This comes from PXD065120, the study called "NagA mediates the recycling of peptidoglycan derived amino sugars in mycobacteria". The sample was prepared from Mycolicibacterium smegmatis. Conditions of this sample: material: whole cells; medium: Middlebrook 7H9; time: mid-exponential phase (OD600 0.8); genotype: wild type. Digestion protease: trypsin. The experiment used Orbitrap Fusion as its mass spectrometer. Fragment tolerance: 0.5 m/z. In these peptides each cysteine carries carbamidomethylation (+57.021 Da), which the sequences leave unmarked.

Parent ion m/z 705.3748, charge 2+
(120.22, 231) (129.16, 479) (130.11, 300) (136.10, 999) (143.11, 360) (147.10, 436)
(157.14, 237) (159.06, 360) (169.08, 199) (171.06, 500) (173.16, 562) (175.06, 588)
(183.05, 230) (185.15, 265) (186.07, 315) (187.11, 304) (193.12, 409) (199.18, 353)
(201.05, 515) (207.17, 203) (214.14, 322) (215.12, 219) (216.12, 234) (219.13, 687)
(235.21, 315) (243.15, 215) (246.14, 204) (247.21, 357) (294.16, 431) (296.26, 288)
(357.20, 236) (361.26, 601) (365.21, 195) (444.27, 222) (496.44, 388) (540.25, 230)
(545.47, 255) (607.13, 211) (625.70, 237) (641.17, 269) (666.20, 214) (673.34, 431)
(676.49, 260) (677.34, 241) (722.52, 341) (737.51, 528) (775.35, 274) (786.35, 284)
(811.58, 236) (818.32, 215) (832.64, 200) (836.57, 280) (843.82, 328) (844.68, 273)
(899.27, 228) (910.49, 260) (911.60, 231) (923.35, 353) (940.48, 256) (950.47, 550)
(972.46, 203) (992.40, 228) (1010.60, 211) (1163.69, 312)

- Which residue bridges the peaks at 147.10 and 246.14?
  The distance between the peaks is 99.04, which fits the residue mass of valine (V), 99.07.

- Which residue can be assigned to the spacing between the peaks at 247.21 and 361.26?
  It works out to 114.05, which fits asparagine (N) (residue mass 114.04).

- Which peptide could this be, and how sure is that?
  #1 FVNVNVASFDAVK	very high, 99%

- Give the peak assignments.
    129.16 y1-H2O
  147.10 y1
  219.13 a2
  246.14 y2
  247.21 b2
  361.26 b3
  673.34 b6
  737.51 y7
  836.57 y8
  950.47 y9
  1163.69 y11

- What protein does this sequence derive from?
  acetolactate synthase (MSMEI_4545, I7GDW7), residues 348 to 360.